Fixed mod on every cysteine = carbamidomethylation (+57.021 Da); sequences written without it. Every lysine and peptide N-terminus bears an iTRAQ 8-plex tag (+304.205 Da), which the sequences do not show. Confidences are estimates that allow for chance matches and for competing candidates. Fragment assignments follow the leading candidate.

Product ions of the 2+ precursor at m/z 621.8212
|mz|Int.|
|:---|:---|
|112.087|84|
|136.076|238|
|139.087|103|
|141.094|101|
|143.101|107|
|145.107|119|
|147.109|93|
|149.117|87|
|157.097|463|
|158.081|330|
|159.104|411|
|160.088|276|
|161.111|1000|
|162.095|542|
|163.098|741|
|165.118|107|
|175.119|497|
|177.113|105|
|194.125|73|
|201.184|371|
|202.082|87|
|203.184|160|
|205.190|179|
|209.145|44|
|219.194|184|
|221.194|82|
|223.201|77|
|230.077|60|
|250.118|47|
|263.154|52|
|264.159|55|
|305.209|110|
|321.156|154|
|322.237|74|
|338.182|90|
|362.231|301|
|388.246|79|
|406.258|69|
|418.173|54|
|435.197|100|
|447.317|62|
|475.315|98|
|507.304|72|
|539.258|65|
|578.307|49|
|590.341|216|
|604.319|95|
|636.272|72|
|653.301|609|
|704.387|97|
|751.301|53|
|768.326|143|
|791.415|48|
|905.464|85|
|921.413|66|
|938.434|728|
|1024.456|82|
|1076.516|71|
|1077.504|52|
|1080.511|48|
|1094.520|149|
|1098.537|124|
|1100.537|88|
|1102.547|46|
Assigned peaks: 175.119 = y1+ +R; 338.182 = y2+ +Y; 539.258 = y4+ +SN; 653.301 = y5+ +N; 768.326 = y6+ +D; 362.231 = b1+ +G; 475.315 = b2+ +L; 590.341 = b3+ +D; 704.387 = b4+ +N; 791.415 = b5+ +S; 905.464 = b6+ +N; 321.156 = y2-NH3+; 435.197 = y3-NH3+; 636.272 = y5-NH3+; 751.301 = y6-NH3+; 447.317 = a2+; 112.087 = imm R-NH3; 136.076 = imm Y
Best hit: GLDNSNYR
Estimated confidence: firm
Mass error: -2.3 ppm; Matched intensity: 27%; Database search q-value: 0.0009; Precursor neutral mass: 1241.628 Da; Residues whose order the peaks leave open: none

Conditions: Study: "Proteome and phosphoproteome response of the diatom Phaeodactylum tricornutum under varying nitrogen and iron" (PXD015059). The sample under study is from Phaeodactylum tricornutum. Conditions of this sample: material: cells. The peptides come from proteins digested with trypsin. What were the spectra measured on? LTQ Orbitrap Velos.